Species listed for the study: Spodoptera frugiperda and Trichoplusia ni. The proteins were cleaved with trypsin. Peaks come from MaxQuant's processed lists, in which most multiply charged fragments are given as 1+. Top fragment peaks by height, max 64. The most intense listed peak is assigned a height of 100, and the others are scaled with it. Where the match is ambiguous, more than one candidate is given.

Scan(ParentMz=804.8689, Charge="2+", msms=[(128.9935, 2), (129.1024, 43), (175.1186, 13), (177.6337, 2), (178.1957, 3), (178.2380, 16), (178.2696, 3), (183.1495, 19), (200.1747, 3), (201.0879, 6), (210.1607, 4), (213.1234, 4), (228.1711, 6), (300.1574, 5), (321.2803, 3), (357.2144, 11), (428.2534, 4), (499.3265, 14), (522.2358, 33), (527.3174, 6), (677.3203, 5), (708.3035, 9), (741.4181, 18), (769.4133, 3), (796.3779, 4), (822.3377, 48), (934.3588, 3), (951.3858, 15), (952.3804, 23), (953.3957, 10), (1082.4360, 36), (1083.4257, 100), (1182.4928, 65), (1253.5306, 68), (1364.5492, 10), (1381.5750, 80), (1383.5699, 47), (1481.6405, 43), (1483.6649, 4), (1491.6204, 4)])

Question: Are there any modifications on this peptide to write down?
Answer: Modifications to report: none.

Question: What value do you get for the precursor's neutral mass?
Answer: The value is 1607.723 Da, the product of (m/z − 1.00728) and 2.

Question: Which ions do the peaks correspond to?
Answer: 1381.5750 [y12] | 822.3377 [y7] | 1082.4360 [y9] | 522.2358 [y4] | 951.3858 [y8] | 499.3265 [a5] | 175.1186 [y1] | 357.2144 [b3] | 1364.5492 [y12-NH3] | 708.3035 [y6] | 527.3174 [b5] | 228.1711 [b2] | 300.1574 [internal VEA] | 428.2534 [b4] | 210.1607 [b2-H2O] | 200.1747 [a2] | 934.3588 [y8-NH3]

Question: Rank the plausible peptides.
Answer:
#1 KVEAVMENADMSER [very strong]

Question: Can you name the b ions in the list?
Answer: b2, b3, b4 and b5.

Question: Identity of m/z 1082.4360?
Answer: You are looking at y9 at m/z 1082.4360, which corresponds to the last 9 residues (MENADMSER), charge 1+.